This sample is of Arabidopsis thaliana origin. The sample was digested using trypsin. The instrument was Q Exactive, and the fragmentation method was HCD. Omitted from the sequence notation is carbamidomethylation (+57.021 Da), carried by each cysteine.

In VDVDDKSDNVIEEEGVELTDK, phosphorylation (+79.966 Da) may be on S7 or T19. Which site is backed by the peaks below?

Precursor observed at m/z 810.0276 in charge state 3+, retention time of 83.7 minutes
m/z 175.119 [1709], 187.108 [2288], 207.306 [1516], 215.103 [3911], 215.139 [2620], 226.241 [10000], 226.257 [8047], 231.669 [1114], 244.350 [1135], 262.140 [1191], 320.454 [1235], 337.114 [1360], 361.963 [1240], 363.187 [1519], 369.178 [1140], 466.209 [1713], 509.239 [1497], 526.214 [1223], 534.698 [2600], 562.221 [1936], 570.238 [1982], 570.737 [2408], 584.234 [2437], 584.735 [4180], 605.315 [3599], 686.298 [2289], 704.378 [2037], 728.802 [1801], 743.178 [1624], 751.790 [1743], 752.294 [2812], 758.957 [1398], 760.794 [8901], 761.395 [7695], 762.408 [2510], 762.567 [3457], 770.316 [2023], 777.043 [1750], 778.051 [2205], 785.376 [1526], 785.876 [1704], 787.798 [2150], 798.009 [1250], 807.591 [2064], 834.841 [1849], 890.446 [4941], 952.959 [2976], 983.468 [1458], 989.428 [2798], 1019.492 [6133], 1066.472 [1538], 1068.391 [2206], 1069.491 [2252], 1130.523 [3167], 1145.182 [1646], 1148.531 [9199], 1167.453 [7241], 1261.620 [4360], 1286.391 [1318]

The answer is S7, corresponding to VDVDDKS[+79.9663]DNVIEEEGVELTDK. A modification at S7 accounts for y7 at 761.395, y10 at 1148.531 and b10 at 1167.453, whereas one at T19 does not.

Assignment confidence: 99%
Ions assigned: 1148.531 [y10], 761.395 [y7], 1167.453 [b10], 1019.492 [y9], 890.446 [y8], 1261.620 [y11], 215.103 [b2], 605.315 [y5], 1130.523 [y10-H2O], 215.139 [int. LT], 534.698 [b9++], 584.234 [b10++], 187.108 [a2], 1069.491 [b10-H3PO4], 1068.391 [b9], 704.378 [y6], 363.187 [y3], 526.214 [b5-H2O], 262.140 [y2]